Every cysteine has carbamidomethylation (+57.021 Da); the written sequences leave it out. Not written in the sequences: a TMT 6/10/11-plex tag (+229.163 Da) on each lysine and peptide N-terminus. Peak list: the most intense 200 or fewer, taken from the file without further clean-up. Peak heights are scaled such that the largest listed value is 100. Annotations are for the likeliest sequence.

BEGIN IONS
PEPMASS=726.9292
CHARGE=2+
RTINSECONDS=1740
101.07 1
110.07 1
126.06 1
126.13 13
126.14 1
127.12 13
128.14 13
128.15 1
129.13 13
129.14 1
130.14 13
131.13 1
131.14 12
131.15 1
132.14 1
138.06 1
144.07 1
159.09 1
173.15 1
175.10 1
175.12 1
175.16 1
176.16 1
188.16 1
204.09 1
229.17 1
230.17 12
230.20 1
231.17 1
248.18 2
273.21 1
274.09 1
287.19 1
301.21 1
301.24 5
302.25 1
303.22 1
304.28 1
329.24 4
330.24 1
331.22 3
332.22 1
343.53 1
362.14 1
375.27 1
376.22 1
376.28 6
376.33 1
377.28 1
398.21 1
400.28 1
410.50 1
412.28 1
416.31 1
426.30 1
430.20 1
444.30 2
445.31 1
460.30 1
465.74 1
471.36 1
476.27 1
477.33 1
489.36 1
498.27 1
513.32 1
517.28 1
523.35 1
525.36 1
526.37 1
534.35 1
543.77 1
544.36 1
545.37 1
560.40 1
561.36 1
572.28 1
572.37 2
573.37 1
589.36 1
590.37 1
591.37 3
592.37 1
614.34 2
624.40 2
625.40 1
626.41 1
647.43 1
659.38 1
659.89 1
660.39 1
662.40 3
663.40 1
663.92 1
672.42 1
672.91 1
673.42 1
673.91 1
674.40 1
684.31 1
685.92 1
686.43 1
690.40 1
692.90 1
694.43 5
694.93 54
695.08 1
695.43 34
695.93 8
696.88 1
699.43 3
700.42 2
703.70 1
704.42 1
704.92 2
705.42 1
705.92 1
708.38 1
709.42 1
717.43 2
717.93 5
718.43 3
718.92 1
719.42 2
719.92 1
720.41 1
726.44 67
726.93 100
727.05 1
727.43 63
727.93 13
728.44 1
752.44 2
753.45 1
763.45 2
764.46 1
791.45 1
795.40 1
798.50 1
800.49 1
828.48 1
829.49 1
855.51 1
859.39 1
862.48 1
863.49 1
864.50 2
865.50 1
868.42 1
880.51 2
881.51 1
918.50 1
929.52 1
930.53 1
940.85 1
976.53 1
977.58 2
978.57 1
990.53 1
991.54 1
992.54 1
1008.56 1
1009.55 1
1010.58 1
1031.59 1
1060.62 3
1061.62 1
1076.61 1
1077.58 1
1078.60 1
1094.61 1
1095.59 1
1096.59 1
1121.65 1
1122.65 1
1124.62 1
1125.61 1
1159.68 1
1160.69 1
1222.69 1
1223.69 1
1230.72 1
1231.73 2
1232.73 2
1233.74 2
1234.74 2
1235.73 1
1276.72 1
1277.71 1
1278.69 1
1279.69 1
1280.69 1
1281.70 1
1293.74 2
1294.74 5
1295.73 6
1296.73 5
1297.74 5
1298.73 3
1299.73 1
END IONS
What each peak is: 376.28 y1 +K | 477.33 y2 +T | 534.35 y3 +G | 591.37 y4 +G | 662.40 y5 +A | 763.45 y6 +T | 864.50 y7 +T | 977.58 y8 +L | 1124.62 y9 +M[Oxidation] | 329.24 b1 +V | 476.27 b2 +M[Oxidation] | 589.36 b3 +L | 690.40 b4 +T | 791.45 b5 +T | 976.53 b8 +AGG | 1077.58 b9 +T | 460.30 y2-NH3 | 1060.62 y9-CH4SO | 412.28 b2-CH4SO | 525.36 b3-CH4SO | 855.51 b7-CH4SO | 301.24 a1 | 561.36 a3 | 694.93 precursor-CH4SO^2 | 717.93 precursor-H2O^2 | 726.93 precursor^2 | 230.17 whole tag | 126.13 reporter ion | 127.12 reporter ion | 128.14 reporter ion | 129.13 reporter ion | 129.14 reporter ion | 130.14 reporter ion | 131.14 reporter ion | 131.15 reporter ion | 132.14 reporter ion 13C | 231.17 whole tag 13C | 302.25 a1 13C | 330.24 b1 13C | 377.28 y1 13C | 526.37 b3-CH4SO 13C | 590.37 b3 13C | 592.37 y4 13C | 663.40 y5 13C | 695.43 precursor-CH4SO^2 13C | 695.93 precursor-CH4SO^2 13C2 | 718.43 precursor-H2O^2 13C | 727.43 precursor^2 13C | 727.93 precursor^2 13C2 | 865.50 y7 13C | 1061.62 y9-CH4SO 13C | 1125.61 y9 13C
Likeliest peptide: VM[Oxidation]LTTAGGTK
Match probability: 99%
Close rivals: none found
Mass error: +1.0 ppm
Matched intensity: 67%
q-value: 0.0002
Stretches of unproven order: none

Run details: The sample analysed here came from Rattus norvegicus. Sample conditions: material: adenohypophysis; multiplexed conditions: negative control and GnRH (gonadorelin) treated. Proteins were subjected to digestion with trypsin. These are HCD spectra acquired on Q Exactive HF.